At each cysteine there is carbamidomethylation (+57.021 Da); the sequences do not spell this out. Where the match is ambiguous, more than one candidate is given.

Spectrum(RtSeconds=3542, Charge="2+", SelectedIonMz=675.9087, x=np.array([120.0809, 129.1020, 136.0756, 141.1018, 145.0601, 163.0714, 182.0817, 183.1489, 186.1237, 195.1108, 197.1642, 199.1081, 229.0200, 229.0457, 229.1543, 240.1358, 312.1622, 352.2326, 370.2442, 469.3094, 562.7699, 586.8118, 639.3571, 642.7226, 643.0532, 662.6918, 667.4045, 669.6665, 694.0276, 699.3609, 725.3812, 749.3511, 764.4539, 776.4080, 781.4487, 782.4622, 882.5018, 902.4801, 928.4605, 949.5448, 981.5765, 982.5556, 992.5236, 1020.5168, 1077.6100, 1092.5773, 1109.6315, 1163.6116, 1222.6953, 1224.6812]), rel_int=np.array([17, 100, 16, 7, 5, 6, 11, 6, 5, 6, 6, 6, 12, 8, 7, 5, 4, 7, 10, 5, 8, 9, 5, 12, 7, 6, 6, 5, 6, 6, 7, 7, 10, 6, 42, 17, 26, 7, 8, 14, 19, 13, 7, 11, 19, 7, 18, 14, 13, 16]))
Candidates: {"KLQVTPEGRIPL": "very strong, 99%"}
Mods: none
Formula: C61H107N17O17
Precursor error: -0.2 ppm
Share of listed intensity explained: 25%
Source protein: 1-phosphatidylinositol 4,5-bisphosphate phosphodiesterase beta-1 (PLCB1, Q9NQ66)
Position in protein: 160-171
Precursor neutral mass: 1349.803 Da
Annotation:
- y2, 229.1543
- y7, 781.4487
- y8, 882.5018
- y9, 981.5765
- y10, 1109.6315
- y11, 1222.6953
- b3, 370.2442
- b4, 469.3094
- b6, 667.4045
- b3-H2O, 352.2326

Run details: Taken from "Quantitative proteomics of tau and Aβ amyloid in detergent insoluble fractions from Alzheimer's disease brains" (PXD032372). This sample is of Homo sapiens origin. The sample: material: frontal cortex; clinical group: Alzheimer's disease. Protein digestion was performed with Lys-N. Instrument: Orbitrap Eclipse, HCD.